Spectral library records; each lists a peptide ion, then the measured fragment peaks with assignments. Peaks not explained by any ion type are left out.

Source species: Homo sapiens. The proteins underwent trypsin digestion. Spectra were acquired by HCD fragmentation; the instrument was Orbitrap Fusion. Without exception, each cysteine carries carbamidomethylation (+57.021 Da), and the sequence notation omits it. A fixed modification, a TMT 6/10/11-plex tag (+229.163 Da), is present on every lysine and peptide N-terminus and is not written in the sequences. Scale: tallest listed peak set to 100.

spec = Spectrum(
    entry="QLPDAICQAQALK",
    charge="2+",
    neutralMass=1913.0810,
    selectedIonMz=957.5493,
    masses=[1538.817,1443.780,1426.752,1231.705,1160.670,1155.608,1047.583,887.550,867.517,759.493,754.430,688.456,683.393,560.395,489.360,471.313,443.316,376.275,358.229,330.233,230.170],
    heights=[15,81,14,37,14,14,49,14,21,17,19,16,44,25,25,76,19,83,91,17,100],
    assignment=["b12","y11","y11-17","y9","y8","b8","y7","y6","b6","y5","b5","y4","b4","y3","y2","b2","a2","y1","b1","a1","whole tag"]
)
Posterior probability: 99%

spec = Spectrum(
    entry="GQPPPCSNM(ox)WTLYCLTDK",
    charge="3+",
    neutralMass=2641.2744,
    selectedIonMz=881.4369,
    masses=[1242.663,1214.547,1141.614,1067.517,1028.529,953.471,865.466,705.435,653.273,592.351,512.303,491.302,415.250,387.256,376.275,287.191,230.170,159.092,136.076],
    heights=[18,13,20,16,49,8,47,33,5,49,13,25,100,13,50,7,30,14,7],
    assignment=["y8","b9","y7","b8","y6","b7","y5","y4","int(PPPCSN)","y3","b3","y2","b2","a2","y1","b1","whole tag","Imm-W","Imm-Y"]
)
Posterior probability: 99%

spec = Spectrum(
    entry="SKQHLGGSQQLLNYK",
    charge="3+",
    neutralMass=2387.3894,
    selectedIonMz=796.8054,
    masses=[1449.822,1336.741,1279.718,1135.667,1007.608,939.581,925.536,879.551,868.515,811.974,802.522,791.131,790.805,766.467,755.431,691.402,653.382,627.373,618.365,583.856,555.344,539.339,526.835,470.292,401.764,376.275,230.170],
    heights=[11,33,9,8,19,17,25,36,26,53,13,73,14,67,100,36,73,16,8,17,17,34,45,53,13,37,44],
    assignment=["y11","y10","y9","y7","y6","b4","b13^2+","y5","b12^2+","b11^2+","b3","precursor-17^3+","precursor-18^3+","y4","b10^2+","b9^2+","y3","b8^2+","b8-18^2+","b7^2+","b6^2+","y2","b5^2+","b4^2+","b3^2+","y1","whole tag"]
)
Posterior probability: 99%

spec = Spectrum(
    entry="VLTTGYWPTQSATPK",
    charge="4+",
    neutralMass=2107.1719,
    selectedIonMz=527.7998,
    masses=[1050.583,1022.586,864.503,836.509,732.448,714.434,701.440,644.417,574.376,543.370,529.807,525.360,520.800,473.328,442.323,414.198,376.275,329.238,327.166,309.155,287.691,270.145,237.168,230.170,199.108,181.097,171.113,159.092,136.076],
    heights=[24,5,59,18,11,6,52,9,11,10,4,4,7,100,10,6,30,8,8,9,5,11,34,10,6,4,4,54,28],
    assignment=["b7","a7","b6","a6","y5","y5-18","b5","b4","y3","b3","y8^2+","b3-18","y8-18^2+","y2","b2","int(PTQS)","y1","b1","int(PTQ)","int(PTQ-18)","y3^2+","int(ATP)","y2^2+","whole tag","int(PT)","int(PT-18)","int(PT-28)","Imm-W","Imm-Y"]
)
Posterior probability: 99%